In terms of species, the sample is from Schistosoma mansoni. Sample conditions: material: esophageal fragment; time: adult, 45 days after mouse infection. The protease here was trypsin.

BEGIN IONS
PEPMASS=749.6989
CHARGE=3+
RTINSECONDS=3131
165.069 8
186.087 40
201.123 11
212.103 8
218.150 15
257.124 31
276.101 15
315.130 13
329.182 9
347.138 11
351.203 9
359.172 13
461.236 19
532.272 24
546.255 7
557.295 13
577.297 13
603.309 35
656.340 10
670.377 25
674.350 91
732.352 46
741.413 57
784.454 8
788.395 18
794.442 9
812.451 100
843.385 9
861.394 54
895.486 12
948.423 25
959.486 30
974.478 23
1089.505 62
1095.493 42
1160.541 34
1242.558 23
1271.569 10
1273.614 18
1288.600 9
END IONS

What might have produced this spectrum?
{"KLEADLAAM[+15.9949]QADLEEAANEAK": "secure"}

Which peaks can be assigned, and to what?
m/z 218.150: y2+ +AK
m/z 461.236: y4+ +NE
m/z 532.272: y5+ +A
m/z 603.309: y6+ +A
m/z 732.352: y7+ +E
m/z 861.394: y8+ +E
m/z 974.478: y9+ +L
m/z 1089.505: y10+ +D
m/z 1160.541: y11+ +A
m/z 1288.600: y12+ +Q
m/z 557.295: b5+
m/z 670.377: b6+ +L
m/z 741.413: b7+ +A
m/z 812.451: b8+ +A
m/z 959.486: b9+ +M[+15.9949]
m/z 1273.614: b12+ +QAD
m/z 201.123: y2-NH3+
m/z 329.182: y3-H2O+
m/z 843.385: y8-H2O+
m/z 1271.569: y12-NH3+
m/z 794.442: b8-H2O+
m/z 895.486: b9-CH4SO+
m/z 784.454: a8+
m/z 186.087: internal AN
m/z 257.124: internal AAN
m/z 276.101: internal M[+15.9949]Q
m/z 315.130: internal QAD
m/z 347.138: internal AM[+15.9949]Q

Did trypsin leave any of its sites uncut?
Missed sites: 1, after K1.